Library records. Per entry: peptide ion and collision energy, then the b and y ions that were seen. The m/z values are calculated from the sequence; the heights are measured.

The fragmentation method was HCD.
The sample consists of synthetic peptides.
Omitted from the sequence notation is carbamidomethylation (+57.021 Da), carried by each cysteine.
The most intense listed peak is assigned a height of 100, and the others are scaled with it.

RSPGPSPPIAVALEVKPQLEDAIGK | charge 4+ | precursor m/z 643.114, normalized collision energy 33
147.113 34 y1+
159.113 9 y3++
171.100 2 b3++
204.134 33 y2+
244.140 10 b2+
291.653 9 b6++
317.218 9 y3+
340.180 52 b7++
388.255 13 y4+
388.706 48 b8++
398.215 24 b4+
445.248 17 b9++
480.767 50 b10++
485.764 20 y9++
503.282 6 y5+
504.287 4 y14+++
530.301 23 b11++
549.811 10 y10++
565.819 16 b12++
582.299 100 b6+
599.346 20 y11++
631.035 4 y18+++
632.325 5 y6+
663.386 38 y19+++
663.867 23 y12++
679.352 23 b7+
720.409 34 y13++
745.409 8 y7+
755.927 48 y14++
805.462 23 y15++
840.980 27 y16++
873.468 6 y8+
889.489 14 b9+
897.522 7 y17++
946.049 19 y18++
960.526 27 b10+
970.520 54 y9+
994.575 6 y19++
1098.615 10 y10+
1197.684 8 y11+

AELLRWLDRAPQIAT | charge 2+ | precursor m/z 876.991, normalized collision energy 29
120.066 2 y1+
191.103 3 y2+
201.087 12 b2+
314.171 16 b3+
427.255 3 b4+
529.298 15 y5+
577.327 22 b9++
583.356 15 b5+
600.335 7 y6+
612.846 14 b10++
661.372 5 b11++
663.867 5 y11++
720.410 3 y12++
725.402 16 b12++
756.436 100 y7+
769.436 4 b6+
776.952 74 y13++
781.944 16 b13++
817.462 44 b14++
841.473 2 y14++
871.463 9 y8+
882.520 7 b7+
984.547 9 y9+
997.547 91 b8+
1153.648 6 b9+
1170.627 20 y10+
1224.685 2 b10+

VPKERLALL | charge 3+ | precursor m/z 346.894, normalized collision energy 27
132.102 100 y1+
197.128 15 b2+
245.186 11 y2+
305.687 6 b5++
362.229 9 b6++
397.748 76 b7++
421.777 7 y7++
454.290 41 b8++
470.303 38 y8++
585.408 3 y5+
610.367 3 b5+
714.451 29 y6+
723.451 3 b6+
794.488 45 b7+
842.546 24 y7+

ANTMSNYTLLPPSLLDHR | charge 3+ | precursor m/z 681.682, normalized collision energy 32
175.119 10 y1+
186.087 18 b2+
287.135 14 b3+
312.178 60 y2+
370.706 2 y6++
419.233 15 y7++
427.205 3 y3+
467.759 71 y8++
524.301 1 y9++
540.289 4 y4+
619.250 1 b6+
653.373 3 y5+
740.405 8 y6+
782.314 1 b7+
813.436 1 y14++
837.458 33 y7+
883.361 2 b8+
934.510 100 y8+
996.445 2 b9+
1047.595 9 y9+
1109.530 1 b10+
1160.679 4 y10+
1261.726 2 y11+

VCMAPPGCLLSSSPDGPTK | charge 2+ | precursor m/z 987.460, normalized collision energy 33
147.113 2 y1+
260.106 36 b2+
345.213 2 y3+
391.147 22 b3+
402.235 16 y4+
462.184 6 b4+
559.237 1 b5+
614.314 12 y6+
701.346 5 y7+
708.345 7 y14++
713.311 1 b7+
756.872 100 y15++
788.378 4 y8+
792.390 2 y16++
873.342 1 b8+
875.411 10 y9+
988.495 7 y10+
1101.579 3 y11+
1261.609 2 y12+
1318.631 5 y13+
1415.683 9 y14+
1512.736 21 y15+
1583.773 1 y16+
1714.814 1 y17+

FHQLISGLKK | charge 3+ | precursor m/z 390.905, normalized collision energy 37
147.113 11 y1+
194.650 1 y3++
207.100 1 b3++
223.160 2 y4++
266.676 4 y5++
275.208 24 y2+
285.135 90 b2+
323.218 1 y6++
388.292 5 y3+
413.193 100 b3+
445.313 11 y4+
526.277 14 b4+
532.345 26 y5+
639.361 1 b5+
645.429 2 y6+
886.572 1 y8+

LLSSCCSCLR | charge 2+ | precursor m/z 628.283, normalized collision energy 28
175.119 9 y1+
227.175 27 b2+
288.203 2 y2+
314.207 6 b3+
428.167 14 y6++
448.234 3 y3+
471.683 5 y7++
515.199 13 y8++
571.741 8 y9++
695.296 19 y5+
855.327 18 y6+
942.359 24 y7+
1029.391 100 y8+
1142.475 6 y9+

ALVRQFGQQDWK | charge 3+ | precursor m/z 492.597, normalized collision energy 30
147.113 17 y1+
185.128 22 b2+
284.682 1 b5++
333.192 50 y2+
440.298 4 b4+
448.219 8 y3+
568.357 9 b5+
576.278 9 y4+
596.797 18 y9++
646.331 100 y10++
702.873 18 y11++
704.336 5 y5+
715.425 4 b6+
761.358 12 y6+
772.446 8 b7+
900.505 3 b8+
908.426 3 y7+
1036.485 1 y8+

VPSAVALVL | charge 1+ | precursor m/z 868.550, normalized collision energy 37
197.128 13 b2+
231.170 4 y2+
284.160 16 b3+
355.198 100 b4+
454.266 27 b5+
525.303 37 b6+
638.387 10 b7+

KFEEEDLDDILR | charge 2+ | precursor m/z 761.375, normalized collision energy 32
175.119 34 y1+
276.171 22 b2+
288.203 10 y2+
401.287 50 y3+
405.213 12 b3+
516.314 47 y4+
534.256 6 b4+
631.341 18 y5+
663.298 6 b5+
697.328 3 y11++
744.425 50 y6+
778.325 10 b6+
859.452 42 y7+
891.409 4 b7+
988.495 48 y8+
1006.436 8 b8+
1117.537 62 y9+
1121.463 14 b9+
1234.547 5 b10+
1246.580 100 y10+
1347.631 2 b11+
1393.648 95 y11+

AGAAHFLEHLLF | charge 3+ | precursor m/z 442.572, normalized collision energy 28
129.066 23 b2+
166.086 40 y1+
200.103 3 b3+
204.603 2 b5++
271.140 1 b4+
279.170 28 y2+
392.254 2 y3+
408.199 5 b5+
467.730 100 b9++
524.272 27 b10++
528.287 15 y8++
529.313 4 y4+
555.267 2 b6+
563.806 8 y9++
580.814 4 b11++
599.324 15 y10++
627.835 60 y11++
658.356 3 y5+
668.352 2 b7+
771.440 4 y6+
797.394 16 b8+
918.508 8 y7+
934.453 9 b9+
1047.537 1 b10+
1055.567 2 y8+

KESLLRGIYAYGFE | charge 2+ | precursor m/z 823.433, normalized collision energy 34
148.060 81 y1+
258.145 10 b2+
295.129 100 y2+
345.177 3 b3+
352.150 18 y3+
392.737 2 b7++
449.279 9 b8++
458.261 4 b4+
515.214 19 y4+
530.811 24 b9++
566.330 44 b10++
571.345 3 b5+
586.251 3 y5+
647.861 21 b11++
676.372 38 b12++
727.446 16 b6+
749.314 2 y6+
749.906 18 b13++
784.468 8 b7+
897.552 22 b8+
1060.615 25 b9+
1075.521 8 y9+
1131.652 47 b10+
1294.715 21 b11+
1301.689 4 y11+
1351.737 35 b12+
1388.721 18 y12+
1517.763 6 y13+

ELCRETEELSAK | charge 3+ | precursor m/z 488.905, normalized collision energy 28
147.113 14 y1+
209.637 2 y4++
218.150 13 y2+
243.134 5 b2+
274.158 1 y5++
280.136 1 b4++
305.182 35 y3+
338.679 1 y6++
389.203 2 y7++
418.266 35 y4+
524.224 2 b8++
531.775 45 y9++
547.309 58 y5+
580.766 1 b9++
611.790 100 y10++
668.332 14 y11++
676.351 53 y6+
688.308 2 b5+
777.399 13 y7+
789.356 1 b6+
906.441 2 y8+
918.399 2 b7+
1047.441 1 b8+

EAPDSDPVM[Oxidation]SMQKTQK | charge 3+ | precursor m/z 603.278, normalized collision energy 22
201.087 13 b2+
499.244 4 y8++
597.305 38 y10++
654.818 16 y11++
698.334 22 y12++
755.847 24 y13++
804.374 100 y14++